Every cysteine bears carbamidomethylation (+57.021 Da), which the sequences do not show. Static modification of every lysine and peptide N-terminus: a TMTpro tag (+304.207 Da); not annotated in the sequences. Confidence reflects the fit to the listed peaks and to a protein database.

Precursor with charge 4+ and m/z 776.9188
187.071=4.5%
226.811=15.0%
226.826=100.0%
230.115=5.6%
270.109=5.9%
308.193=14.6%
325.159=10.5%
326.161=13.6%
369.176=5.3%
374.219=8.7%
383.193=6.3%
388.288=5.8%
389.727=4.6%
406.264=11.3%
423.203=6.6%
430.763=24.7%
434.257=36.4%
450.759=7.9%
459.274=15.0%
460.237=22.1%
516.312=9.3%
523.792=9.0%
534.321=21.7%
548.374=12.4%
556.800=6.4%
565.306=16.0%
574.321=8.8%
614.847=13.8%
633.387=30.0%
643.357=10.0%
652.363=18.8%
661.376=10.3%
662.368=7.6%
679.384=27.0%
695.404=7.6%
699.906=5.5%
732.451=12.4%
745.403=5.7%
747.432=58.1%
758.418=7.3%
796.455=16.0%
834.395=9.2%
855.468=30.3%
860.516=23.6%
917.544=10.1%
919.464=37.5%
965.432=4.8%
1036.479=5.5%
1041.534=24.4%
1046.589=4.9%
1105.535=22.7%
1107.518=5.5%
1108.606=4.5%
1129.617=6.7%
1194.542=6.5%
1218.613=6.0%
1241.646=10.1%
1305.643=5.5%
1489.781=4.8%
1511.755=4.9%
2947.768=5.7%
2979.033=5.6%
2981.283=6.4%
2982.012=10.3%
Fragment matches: 423.203 y3 | 383.193 y6 2+ | 919.464 y8 | 460.237 y8 2+ | 1105.535 y10 | 1218.613 y11 | 1305.643 y12 | 534.321 b3 | 633.387 b4 | 747.432 b5 | 860.516 b6 | 917.544 b7 | 1046.589 b8 | 758.418 y7-CH4SO | 855.468 y8-CH4SO | 1041.534 y10-CH4SO | 1241.646 y12-CH4SO | 516.312 b3-H2O | 1129.617 b9-H2O
Proposed peptide: GATVNLGETVGIIAAQSIGEPGTQLTM[Oxidation]R
Assignment confidence: fairly high
Modified residues: oxidation on M27 | Calculated monoisotopic mass: 3103.6508 Da | Mass error: -1.5 ppm | Backbone bonds with an ion: 12 of 27 | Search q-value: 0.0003 | Species: Bdellovibrio bacteriovorus | Observed mass: 3103.646 Da | Order not shown by the fragments: G1-T3, T9-Q16, G19-E20, P21-G22, T23-L25, T26-R28

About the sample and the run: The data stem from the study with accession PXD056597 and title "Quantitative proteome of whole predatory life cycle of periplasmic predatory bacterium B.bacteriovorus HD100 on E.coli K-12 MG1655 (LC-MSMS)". Biological source: Bdellovibrio bacteriovorus HD100. Sample details: strain: HD100 and K-12 MG1655; material: cell pellet; genotype: wild type; medium: Ca/HEPES buffer. Protease: trypsin. Acquisition instrument: Orbitrap Fusion Lumos.